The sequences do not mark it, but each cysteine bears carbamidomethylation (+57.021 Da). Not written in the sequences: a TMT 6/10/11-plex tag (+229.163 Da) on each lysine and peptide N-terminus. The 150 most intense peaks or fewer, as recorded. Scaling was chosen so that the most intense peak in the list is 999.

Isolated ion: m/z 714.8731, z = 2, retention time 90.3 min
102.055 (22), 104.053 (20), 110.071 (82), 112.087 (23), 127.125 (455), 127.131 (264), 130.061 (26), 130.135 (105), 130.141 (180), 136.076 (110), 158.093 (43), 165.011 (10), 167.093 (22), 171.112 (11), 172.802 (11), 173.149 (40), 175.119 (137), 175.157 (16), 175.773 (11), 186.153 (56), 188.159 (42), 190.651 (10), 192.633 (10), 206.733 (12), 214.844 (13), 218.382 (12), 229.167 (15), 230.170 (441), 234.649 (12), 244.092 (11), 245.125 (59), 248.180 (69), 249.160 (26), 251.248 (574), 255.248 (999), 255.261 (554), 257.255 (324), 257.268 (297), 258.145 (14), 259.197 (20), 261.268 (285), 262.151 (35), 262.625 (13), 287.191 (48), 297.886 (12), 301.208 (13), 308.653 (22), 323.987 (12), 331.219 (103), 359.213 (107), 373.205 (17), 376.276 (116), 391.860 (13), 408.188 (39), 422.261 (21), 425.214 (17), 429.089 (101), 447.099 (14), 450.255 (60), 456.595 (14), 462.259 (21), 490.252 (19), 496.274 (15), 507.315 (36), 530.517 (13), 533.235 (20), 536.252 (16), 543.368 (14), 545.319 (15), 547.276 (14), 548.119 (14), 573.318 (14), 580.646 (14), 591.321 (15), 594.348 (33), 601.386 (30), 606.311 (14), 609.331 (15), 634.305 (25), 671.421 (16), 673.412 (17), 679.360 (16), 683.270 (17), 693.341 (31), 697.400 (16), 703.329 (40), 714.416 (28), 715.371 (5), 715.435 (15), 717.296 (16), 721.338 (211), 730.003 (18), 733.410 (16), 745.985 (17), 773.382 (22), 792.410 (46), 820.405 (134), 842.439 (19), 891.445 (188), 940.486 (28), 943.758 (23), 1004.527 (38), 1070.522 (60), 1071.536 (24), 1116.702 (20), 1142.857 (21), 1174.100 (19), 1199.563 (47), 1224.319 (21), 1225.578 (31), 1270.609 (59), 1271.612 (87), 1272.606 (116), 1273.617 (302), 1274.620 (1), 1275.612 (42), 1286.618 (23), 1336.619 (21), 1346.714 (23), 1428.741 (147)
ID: EMGSSVALYSR
Assignment confidence: 0.99
Alternatives: none found
Modified residues: only the fixed ones
Formula: C58[13C]4H102N15[15N]O20S
Backbone bonds with an ion: 10 of 10
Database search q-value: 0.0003
Taxon: Cyprinodon variegatus
Peaks accounted for:
175.12 → y1 +R
262.15 → y2 +S
425.21 → y3 +Y
609.33 → y5 +AL
1070.52 → y10
359.21 → b1 +E
490.25 → b2 +M
547.28 → b3 +G
634.31 → b4 +S
721.34 → b5 +S
820.41 → b6 +V
891.45 → b7 +A
1004.53 → b8 +L
158.09 → y1-NH3
245.13 → y2-NH3
408.19 → y3-NH3
591.32 → y5-H2O
703.33 → b5-H2O
331.22 → a1
462.26 → a2
606.31 → a4
693.34 → a5
792.41 → a6
1428.74 → p
102.06 → immonium E
104.05 → immonium M
112.09 → immonium R-NH3
136.08 → immonium Y
230.17 → tag ion
127.13 → tag reporter
127.13 → tag reporter
130.14 → tag reporter
130.14 → tag reporter

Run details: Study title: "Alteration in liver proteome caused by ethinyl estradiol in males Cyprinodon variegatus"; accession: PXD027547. Derived from Cyprinodon variegatus. Sample details: run type: fraction series; material: liver; sex: male; TMT mix: 5 ethinyl estradiol 100 ng/L pools and 5 solvent control (DMSO) pools; time: 7 days exposure. Digested with trypsin. Spectra from LTQ Orbitrap Elite.